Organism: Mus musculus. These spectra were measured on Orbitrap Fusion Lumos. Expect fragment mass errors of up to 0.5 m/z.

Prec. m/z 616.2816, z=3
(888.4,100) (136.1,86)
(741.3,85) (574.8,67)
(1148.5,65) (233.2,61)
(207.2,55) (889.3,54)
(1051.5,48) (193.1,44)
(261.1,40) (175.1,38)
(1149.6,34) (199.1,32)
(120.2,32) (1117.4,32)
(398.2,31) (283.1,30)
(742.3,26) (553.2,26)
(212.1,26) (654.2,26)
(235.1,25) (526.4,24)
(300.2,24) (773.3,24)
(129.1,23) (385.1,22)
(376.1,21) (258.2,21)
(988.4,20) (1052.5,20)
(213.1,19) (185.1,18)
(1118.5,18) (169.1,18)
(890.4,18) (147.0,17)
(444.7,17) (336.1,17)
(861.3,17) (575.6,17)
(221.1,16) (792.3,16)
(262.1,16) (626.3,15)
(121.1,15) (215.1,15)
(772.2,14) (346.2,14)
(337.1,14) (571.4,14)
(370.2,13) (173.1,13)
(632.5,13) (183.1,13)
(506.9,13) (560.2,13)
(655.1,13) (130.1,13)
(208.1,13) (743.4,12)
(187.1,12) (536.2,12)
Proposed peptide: (ac)-SSFGYDPYFSTSYKR
Conf.: firm, 99%
Mass error: +1.1 ppm; Matched intensity: 48%; Bonds covered: 9 of 14; Protein: Neurofilament light polypeptide (Nefl, P08551); Location: 2-16; Precursor neutral mass: 1845.823 Da; Order not fixed by the main ion series: S1-Y5, S12-Y13
Matched peaks:
120.2  F immonium
136.1  Y immonium
175.1  y(1)
199.1  b(2)-H2O
336.1  a(3)
346.2  b(3)-H2O
444.7  y(7)^2
526.4  y(8)^2
553.2  y(4)
574.8  y(9)^2
632.5  y(10)^2
654.2  y(5)
655.1  y(5) isotope
741.3  y(6)
773.3  b(13)^2
888.4  y(7)
889.3  y(7) isotope
1051.5  y(8)
1052.5  y(8) isotope
1148.5  y(9)
1149.6  y(9) isotope